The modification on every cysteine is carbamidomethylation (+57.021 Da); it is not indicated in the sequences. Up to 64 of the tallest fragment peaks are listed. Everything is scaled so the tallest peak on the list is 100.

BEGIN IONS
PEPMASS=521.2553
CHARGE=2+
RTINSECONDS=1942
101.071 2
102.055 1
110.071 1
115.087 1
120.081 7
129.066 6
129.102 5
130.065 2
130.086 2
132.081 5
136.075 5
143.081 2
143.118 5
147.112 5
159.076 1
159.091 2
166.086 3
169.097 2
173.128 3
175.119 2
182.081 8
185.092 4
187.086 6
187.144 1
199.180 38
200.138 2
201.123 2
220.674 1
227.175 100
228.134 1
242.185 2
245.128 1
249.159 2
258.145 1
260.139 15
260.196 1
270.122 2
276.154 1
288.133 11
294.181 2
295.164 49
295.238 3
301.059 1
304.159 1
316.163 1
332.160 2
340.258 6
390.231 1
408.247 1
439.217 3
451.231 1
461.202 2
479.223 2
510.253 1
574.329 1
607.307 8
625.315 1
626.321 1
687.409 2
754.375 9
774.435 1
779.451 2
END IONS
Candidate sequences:
* TWFPAYEK (prob. 99%)
PTMs: none | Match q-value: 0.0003 | Measured neutral mass: 1040.496 Da | Residues whose order the peaks leave open: T1-W2
Matched peaks:
102.055 imm(E)
120.081 imm(F)
129.102 y1-H2O
130.086 y1-NH3
136.075 imm(Y)
147.112 y1
159.091 imm(W)
258.145 y2-H2O
260.139 a2
270.122 b2-H2O
276.154 y2
288.133 b2
304.159 y5²⁺
316.163 internal FPA
332.160 internal PAY
439.217 y3
461.202 internal PAYE
510.253 y4
607.307 y5
754.375 y6

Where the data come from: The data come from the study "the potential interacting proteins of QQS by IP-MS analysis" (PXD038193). Species of origin: Arabidopsis thaliana. The sample: material: anthers; time: flower stage 12-15; genotype: wild type; extract: anti-FLAG immunoprecipitation. The proteins underwent trypsin digestion. The mass spectrometer used was LTQ, with HCD as the fragmentation method.